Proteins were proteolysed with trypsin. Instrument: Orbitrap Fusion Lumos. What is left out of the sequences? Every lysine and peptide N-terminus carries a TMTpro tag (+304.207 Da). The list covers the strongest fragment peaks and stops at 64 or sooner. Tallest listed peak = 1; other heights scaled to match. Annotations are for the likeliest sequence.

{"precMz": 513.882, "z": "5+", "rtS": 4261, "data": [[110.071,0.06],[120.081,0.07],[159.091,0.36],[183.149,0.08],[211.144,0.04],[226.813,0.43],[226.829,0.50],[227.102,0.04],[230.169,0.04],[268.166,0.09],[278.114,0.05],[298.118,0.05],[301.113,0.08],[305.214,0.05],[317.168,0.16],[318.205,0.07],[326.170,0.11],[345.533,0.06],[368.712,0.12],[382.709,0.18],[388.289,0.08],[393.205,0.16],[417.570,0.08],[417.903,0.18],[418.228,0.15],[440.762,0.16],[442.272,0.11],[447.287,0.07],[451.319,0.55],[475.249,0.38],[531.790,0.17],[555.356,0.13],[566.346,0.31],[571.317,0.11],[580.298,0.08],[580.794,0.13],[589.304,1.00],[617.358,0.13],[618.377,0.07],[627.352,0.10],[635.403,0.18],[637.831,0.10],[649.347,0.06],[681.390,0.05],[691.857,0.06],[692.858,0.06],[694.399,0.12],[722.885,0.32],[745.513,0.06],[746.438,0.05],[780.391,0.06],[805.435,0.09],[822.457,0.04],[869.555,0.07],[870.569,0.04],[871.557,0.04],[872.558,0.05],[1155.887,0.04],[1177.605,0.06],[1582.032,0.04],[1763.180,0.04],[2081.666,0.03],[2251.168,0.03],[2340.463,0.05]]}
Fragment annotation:
110.07 H immonium
159.09 W immonium
183.15 internal-PL-CO
211.14 internal-PL
268.17 internal-PLG
305.21 tag ion
317.17 b6+++
326.17 internal-LDP
382.71 b4++
393.21 b8+++
418.23 b5++
451.32 y1+
475.25 b6++
531.79 b7++
566.35 y2+
580.30 b8-H2O++
580.79 b8-NH3++
589.30 b8++
627.35 b3+
637.83 b9++
694.40 y3+
722.89 b11++
805.44 y4-NH3+
822.46 y4+
1177.61 b8+
Call: GHQHANLDPLGLWQQDK
ID confidence: near certain
Close rivals: n/a
Mods: only the fixed ones
Monoisotopic mass: 2564.3745 Da
Share of listed intensity explained: 57%
Bond coverage: 12 of 16
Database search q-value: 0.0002
Observed mass: 2564.374 Da
Residues the ladder does not order: G1-Q3, L10-G11, L12-W13